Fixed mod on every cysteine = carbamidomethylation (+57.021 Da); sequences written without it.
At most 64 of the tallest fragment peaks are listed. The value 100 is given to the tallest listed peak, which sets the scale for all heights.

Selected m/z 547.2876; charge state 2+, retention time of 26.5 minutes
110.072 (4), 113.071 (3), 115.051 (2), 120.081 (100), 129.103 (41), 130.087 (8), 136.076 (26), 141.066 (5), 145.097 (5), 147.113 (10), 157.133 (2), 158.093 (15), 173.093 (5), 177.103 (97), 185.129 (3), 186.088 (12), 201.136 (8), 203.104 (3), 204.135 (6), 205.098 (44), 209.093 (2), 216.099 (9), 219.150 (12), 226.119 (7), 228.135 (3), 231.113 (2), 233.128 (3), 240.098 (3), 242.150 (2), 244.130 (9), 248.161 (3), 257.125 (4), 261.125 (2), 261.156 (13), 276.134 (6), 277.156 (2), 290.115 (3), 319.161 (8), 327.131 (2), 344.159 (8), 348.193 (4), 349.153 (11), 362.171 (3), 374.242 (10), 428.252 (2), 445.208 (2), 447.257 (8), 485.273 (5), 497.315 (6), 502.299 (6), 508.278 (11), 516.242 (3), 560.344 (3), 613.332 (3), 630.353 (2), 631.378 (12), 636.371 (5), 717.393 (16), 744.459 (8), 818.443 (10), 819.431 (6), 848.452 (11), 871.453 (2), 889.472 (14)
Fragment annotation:
y1+ +K: 147.11
y2+ +N: 261.16
y3+ +L: 374.24
y4+ +Q: 502.30
y5+ +Q: 630.35
y6+ +S: 717.39
y7+ +T: 818.44
y8+ +A: 889.47
b2+ +GF: 205.10
b3+ +A: 276.13
y1-H2O+: 129.10
y1-NH3+: 130.09
y2-NH3+: 244.13
y4-NH3+: 485.27
y5-NH3+: 613.33
y8-H2O+: 871.45
a2+: 177.10
AT-CO internal: 145.10
AT internal: 173.09
SQ internal: 216.10
LN internal: 228.14
QL internal: 242.15
QQ internal: 257.13
SQQ internal: 344.16
TSQQ internal: 445.21
immonium F: 120.08
Plausible peptides: {"GFATSQQLNK": "99%"}
Molecular formula: C47H76N14O16
Monoisotopic mass: 1092.5564 Da
Precursor error: +3.9 ppm
Share of listed intensity explained: 66%
Bonds covered: 8 of 9
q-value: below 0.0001
From protein: PilZ domain-containing protein (FUT82_13145, A0A0B7GVR4)
Protein positions: 2-11
Observed mass: 1092.561 Da
Looks chimeric with: NAYIAIKDGK (2+), giving b2+ 186.09, y2+ 204.14, y3+ 319.16, b3+ 349.15, y4+ 447.26, y5+ 560.34, y6+ 631.38, y7+ 744.46

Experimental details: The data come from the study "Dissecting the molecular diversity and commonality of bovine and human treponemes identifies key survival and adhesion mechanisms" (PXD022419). For digestion, trypsin was used. The spectra were recorded on Q Exactive.